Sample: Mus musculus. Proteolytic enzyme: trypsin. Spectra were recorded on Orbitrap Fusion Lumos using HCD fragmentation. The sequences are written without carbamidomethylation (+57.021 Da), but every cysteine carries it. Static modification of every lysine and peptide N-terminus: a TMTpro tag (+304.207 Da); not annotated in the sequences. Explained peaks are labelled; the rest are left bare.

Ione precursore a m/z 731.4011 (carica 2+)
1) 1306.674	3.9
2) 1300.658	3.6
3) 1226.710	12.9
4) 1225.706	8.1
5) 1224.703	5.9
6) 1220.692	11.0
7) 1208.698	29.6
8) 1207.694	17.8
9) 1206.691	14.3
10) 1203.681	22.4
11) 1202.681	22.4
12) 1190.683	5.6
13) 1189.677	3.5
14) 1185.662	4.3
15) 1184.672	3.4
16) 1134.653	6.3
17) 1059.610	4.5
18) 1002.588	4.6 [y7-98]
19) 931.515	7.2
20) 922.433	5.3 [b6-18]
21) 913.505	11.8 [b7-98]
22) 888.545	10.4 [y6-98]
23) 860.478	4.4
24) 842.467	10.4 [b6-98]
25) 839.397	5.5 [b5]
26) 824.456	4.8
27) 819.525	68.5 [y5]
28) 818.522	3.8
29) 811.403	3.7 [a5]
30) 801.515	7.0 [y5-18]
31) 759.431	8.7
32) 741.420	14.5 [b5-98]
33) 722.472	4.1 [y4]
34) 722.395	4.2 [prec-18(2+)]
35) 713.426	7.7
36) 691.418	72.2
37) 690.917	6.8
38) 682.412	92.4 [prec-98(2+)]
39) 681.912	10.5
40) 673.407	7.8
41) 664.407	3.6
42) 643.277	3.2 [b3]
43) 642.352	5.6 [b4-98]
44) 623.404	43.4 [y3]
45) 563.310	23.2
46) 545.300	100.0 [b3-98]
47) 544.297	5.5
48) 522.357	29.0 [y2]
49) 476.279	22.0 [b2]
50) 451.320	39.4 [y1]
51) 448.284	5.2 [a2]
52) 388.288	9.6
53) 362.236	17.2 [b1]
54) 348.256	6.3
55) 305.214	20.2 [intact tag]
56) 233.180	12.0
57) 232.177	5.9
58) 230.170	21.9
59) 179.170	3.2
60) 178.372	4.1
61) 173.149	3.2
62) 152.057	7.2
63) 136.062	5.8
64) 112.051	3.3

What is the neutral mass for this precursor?
Using (m/z − 1.00728) × 2, the mass is 1460.788 Da.

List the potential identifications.
GNS[Phospho]PVTAK (99%)

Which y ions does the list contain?
y1, y2, y3, y4 and y5.

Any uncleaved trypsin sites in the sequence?
No.

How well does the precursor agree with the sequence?
Compared with the calculated m/z (731.4015), the error amounts to -0.6 ppm.